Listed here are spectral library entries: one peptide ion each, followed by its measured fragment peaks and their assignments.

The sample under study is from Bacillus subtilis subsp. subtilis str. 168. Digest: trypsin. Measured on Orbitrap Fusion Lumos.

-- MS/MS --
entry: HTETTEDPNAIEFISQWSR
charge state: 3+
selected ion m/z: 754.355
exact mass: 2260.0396
157.134 Th / 88; 165.873 Th / 61; 169.133 Th / 73; 173.390 Th / 69;
175.119 Th / 143 y1; 178.279 Th / 1000; 178.284 Th / 491; 182.209 Th / 57;
199.889 Th / 57; 212.103 Th / 232 int(PN); 257.732 Th / 68; 262.151 Th / 156 y2;
272.417 Th / 79; 290.114 Th / 118; 308.087 Th / 68; 333.992 Th / 74;
348.746 Th / 72; 359.387 Th / 97; 379.161 Th / 139; 418.486 Th / 74;
448.230 Th / 179 y3; 513.213 Th / 105 b9++; 533.305 Th / 102; 533.774 Th / 82;
539.728 Th / 128 b10-H2O++; 548.731 Th / 620 b10++; 558.244 Th / 74; 563.282 Th / 93;
564.136 Th / 78; 572.311 Th / 79; 605.273 Th / 379 b11++; 613.283 Th / 69;
663.321 Th / 571 y5; 669.794 Th / 192 b12++; 680.372 Th / 140; 724.336 Th / 91;
743.327 Th / 131 b13++; 743.829 Th / 157 b13++ isotope; 744.409 Th / 198; 748.355 Th / 99 parent-H2O+++;
776.405 Th / 317 y6; 792.896 Th / 131; 799.869 Th / 139 b14++; 811.347 Th / 85;
814.322 Th / 397 b7; 815.049 Th / 83; 840.410 Th / 137; 848.942 Th / 95;
849.437 Th / 240; 884.456 Th / 151; 884.956 Th / 463; 902.520 Th / 84;
907.913 Th / 90; 923.472 Th / 500 y7; 937.829 Th / 131; 940.014 Th / 123;
940.993 Th / 100; 941.495 Th / 238; 964.960 Th / 140; 977.014 Th / 132;
1000.959 Th / 125; 1022.445 Th / 87; 1037.526 Th / 106; 1038.982 Th / 85;
1052.516 Th / 614 y8; 1096.452 Th / 246 b10; 1166.605 Th / 143; 1209.537 Th / 149 b11;
1280.884 Th / 85; 1338.581 Th / 181 b12
Conf.: firm